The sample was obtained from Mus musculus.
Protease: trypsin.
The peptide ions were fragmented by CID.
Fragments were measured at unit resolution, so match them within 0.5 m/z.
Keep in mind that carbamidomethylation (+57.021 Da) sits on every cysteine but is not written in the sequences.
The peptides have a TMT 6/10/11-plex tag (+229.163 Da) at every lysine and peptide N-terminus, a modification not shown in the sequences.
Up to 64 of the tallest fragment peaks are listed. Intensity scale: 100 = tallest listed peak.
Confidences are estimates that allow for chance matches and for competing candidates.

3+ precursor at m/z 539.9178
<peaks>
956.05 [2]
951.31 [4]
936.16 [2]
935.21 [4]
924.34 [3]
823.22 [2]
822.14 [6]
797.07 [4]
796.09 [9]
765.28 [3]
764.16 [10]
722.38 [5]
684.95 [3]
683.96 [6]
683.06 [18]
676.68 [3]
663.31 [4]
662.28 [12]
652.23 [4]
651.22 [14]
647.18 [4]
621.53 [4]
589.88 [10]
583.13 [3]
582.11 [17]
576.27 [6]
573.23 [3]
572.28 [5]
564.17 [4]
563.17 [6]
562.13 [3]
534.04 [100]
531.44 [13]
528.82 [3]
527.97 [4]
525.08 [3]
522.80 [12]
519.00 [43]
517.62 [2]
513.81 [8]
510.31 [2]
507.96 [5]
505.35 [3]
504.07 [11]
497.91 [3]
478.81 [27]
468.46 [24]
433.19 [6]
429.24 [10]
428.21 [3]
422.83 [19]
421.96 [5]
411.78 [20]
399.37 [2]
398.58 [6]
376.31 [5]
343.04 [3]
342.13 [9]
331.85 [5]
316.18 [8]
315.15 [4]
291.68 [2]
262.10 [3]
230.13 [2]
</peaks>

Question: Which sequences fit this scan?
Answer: FDAVCLTCCSR
Estimated confidence: very strong

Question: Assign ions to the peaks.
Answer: 262.10 -> y2, 421.96 -> y3, 582.11 -> y4, 683.06 -> y5, 342.13 -> y5^2+, 796.09 -> y6, 398.58 -> y6^2+, 478.81 -> y7^2+, 563.17 -> b3, 662.28 -> b4, 822.14 -> b5, 411.78 -> b5^2+, 935.21 -> b6, 468.46 -> b6^2+, 519.00 -> b7^2+, 589.88 -> b8-18^2+, 534.04 -> parent-18^3+, 583.13 -> y4 isotope, 663.31 -> b4 isotope, 683.96 -> y5 isotope, 797.07 -> y6 isotope, 823.22 -> b5 isotope, 936.16 -> b6 isotope

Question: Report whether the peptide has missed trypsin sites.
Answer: None present.

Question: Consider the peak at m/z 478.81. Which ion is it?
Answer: You are looking at y7^2+ at m/z 478.81, which corresponds to the last 7 residues (CLTCCSR), charge 2+.